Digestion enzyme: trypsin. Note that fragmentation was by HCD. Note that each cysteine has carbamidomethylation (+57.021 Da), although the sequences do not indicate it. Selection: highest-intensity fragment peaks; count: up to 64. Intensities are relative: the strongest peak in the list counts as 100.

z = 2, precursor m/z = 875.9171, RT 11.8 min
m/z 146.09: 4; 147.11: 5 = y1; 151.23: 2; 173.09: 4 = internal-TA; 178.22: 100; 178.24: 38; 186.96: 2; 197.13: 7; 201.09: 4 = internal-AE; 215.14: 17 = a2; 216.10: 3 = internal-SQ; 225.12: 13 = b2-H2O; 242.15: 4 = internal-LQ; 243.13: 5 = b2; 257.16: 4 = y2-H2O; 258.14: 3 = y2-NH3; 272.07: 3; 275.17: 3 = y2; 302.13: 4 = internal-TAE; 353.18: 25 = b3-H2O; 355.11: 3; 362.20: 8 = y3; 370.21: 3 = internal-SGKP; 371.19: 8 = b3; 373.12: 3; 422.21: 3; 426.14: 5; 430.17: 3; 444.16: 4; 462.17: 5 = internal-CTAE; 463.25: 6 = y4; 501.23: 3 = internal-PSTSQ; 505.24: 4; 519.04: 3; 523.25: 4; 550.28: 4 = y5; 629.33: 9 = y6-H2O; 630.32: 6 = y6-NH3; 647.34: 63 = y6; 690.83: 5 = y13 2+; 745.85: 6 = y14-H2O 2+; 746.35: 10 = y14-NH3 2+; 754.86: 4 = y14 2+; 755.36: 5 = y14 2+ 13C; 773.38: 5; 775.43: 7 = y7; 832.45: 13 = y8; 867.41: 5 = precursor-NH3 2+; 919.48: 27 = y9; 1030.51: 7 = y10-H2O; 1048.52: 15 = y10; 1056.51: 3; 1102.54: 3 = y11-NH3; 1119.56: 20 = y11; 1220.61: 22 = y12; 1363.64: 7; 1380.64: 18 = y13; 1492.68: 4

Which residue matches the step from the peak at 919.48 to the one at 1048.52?
The observed gap, 129.04, agrees with the residue mass of glutamate (E), 129.04.

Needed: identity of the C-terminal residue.
K, that is, lysine.

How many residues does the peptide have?
A total of 16 residues.

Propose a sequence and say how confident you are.
ELQCTAESGKPSTSQK
Probability correct: 99%